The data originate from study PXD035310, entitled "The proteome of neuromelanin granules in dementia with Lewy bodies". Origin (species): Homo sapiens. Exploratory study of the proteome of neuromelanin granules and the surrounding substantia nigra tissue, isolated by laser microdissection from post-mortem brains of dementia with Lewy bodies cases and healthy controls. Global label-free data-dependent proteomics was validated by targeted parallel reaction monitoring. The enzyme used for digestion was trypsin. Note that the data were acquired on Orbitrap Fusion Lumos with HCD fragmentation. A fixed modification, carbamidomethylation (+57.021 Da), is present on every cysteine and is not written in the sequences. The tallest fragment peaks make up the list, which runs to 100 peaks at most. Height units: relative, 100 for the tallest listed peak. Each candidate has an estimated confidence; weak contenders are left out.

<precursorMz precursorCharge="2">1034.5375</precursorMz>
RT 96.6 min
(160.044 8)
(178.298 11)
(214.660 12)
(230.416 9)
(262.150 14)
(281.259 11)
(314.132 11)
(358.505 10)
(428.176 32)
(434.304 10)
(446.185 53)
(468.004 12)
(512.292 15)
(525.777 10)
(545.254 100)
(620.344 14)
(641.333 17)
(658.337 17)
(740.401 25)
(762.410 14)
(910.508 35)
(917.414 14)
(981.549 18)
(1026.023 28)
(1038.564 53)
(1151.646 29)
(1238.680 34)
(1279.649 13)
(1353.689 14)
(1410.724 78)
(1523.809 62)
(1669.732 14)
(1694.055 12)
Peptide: [+27.9949]-TTTNVLGDSLGAGIVEHLSR (confidence 85%)
PTMs: formylation on the N-terminus; Elemental formula: C87H146N26O32; Theoretical neutral mass: 2067.0596 Da; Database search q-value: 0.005; Source protein: Excitatory amino acid transporter 1 (SLC1A3, P43003); Position in protein: 480-499; Organism: Homo sapiens; Precursor neutral mass: 2067.060 Da
Matched peaks: 545.254 is b5, 1410.724 is y14, 1523.809 is y15, 1038.564 is y10, 446.185 is b4, 910.508 is y8, 1238.680 is y12, 428.176 is b4-18, 1151.646 is y11, 1026.023 is precursor-17^2, 740.401 is y6, 981.549 is y9, 658.337 is b6, 641.333 is y5, 512.292 is y4, 762.410 is y15^2, 262.150 is y2, 917.414 is b9, 314.132 is b3-18